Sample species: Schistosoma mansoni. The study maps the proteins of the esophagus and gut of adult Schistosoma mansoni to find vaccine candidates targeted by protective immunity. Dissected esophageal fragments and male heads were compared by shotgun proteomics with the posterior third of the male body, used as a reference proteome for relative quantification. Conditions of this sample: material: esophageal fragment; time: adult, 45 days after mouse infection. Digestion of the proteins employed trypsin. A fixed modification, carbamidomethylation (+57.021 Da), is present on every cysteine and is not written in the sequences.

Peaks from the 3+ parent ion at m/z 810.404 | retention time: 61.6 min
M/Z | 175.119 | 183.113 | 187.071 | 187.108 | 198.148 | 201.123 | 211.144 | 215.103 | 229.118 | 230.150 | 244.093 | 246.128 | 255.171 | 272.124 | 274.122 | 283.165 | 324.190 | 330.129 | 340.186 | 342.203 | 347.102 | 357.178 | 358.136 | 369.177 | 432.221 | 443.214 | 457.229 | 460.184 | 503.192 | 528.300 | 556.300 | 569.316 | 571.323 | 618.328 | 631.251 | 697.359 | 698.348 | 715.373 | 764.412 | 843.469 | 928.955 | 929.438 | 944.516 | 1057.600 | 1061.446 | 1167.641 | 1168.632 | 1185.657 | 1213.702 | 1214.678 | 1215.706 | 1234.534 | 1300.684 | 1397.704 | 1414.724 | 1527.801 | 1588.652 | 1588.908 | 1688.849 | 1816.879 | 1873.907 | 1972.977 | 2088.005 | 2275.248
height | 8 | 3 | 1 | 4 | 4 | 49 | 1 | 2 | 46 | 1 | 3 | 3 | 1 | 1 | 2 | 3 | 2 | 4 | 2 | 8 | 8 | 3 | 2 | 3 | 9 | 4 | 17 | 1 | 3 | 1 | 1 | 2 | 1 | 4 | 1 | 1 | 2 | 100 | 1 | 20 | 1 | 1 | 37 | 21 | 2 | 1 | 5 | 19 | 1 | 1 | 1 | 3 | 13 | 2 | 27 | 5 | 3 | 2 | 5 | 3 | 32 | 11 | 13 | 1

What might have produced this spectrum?
DLIDVGECLNDQLTKPSVGAER [99%]

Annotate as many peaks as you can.
175.119,y1
187.071,int GE
187.108,int SV
201.123,a2
215.103,int DV
229.118,b2
230.150,int TK
244.093,int DQ
246.128,int CL-CO
272.124,int DVG
274.122,int CL
324.190,b3-H2O
342.203,b3
347.102,int GEC
357.178,int DQL
358.136,int NDQ
432.221,y4
457.229,b4
460.184,int GECL
503.192,int CLND
528.300,a5
556.300,b5
697.359,y7-H2O
698.348,y7-NH3
715.373,y7
764.412,y14++
843.469,y8
944.516,y9
1057.600,y10
1167.641,y11-H2O
1168.632,y11-NH3
1185.657,y11
1300.684,y12
1397.704,y13-NH3
1414.724,y13
1527.801,y14
1816.879,y16
1873.907,y17
1972.977,y18
2088.005,y19

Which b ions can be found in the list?
b2, b3, b4 and b5.

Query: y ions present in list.
y1, y4, y7, y8, y9, y10, y11, y12, y13, y14, y16, y17, y18 and y19.